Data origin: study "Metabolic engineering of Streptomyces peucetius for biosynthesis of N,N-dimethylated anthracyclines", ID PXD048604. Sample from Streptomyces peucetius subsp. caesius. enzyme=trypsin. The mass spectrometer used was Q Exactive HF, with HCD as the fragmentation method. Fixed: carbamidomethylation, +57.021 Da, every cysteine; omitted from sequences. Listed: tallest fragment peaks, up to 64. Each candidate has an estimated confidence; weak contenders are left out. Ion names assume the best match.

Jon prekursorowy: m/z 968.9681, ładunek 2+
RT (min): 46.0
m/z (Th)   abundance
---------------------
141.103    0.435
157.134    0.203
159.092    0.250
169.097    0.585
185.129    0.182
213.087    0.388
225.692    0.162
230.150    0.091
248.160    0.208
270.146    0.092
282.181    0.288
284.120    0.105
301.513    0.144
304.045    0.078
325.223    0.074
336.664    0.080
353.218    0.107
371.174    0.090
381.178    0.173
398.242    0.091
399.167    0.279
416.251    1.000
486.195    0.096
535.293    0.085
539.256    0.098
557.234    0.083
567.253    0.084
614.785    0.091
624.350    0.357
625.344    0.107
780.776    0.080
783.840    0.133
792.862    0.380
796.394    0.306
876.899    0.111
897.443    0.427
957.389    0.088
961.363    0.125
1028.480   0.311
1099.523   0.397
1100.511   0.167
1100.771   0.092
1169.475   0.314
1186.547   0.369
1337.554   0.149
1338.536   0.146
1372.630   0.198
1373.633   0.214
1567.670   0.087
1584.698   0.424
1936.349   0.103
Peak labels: y2 +TK 248.160; y4 +PA 416.251; y6 +AH 624.350; y8 +GD 796.394; y9 +T 897.443; y10 +M 1028.480; y11 +A 1099.523; y12 +S 1186.547; y13 +W 1372.630; y15 +PD 1584.698; y15^2 792.862; y17^2 +PA 876.899; b2 +AL 185.129; b3 +P 282.181; b4 +A 353.218; y2-H2O 230.150; y4-H2O 398.242; y5-H2O 535.293; y15-NH3 1567.670; y15-H2O^2 783.840; a2 157.134; a4 325.223; int. PA-CO 141.103; int. PA 169.097; int. PD 213.087; int. PAT 270.146; int. PAPD 381.178; int. PDW 399.167; int. PDWS 486.195; int. PDWSA 557.234; int. PAPDW 567.253; imm W 159.092; y13 M+1 1373.633
ID: ALPAPDWSAMTGDAHPATK
Confidence: confident
Modifications: none | Elemental formula: C85H129N23O27S | Precursor mass error: +3.5 ppm | Share of listed intensity explained: 79% | Bonds covered: 12 of 18 | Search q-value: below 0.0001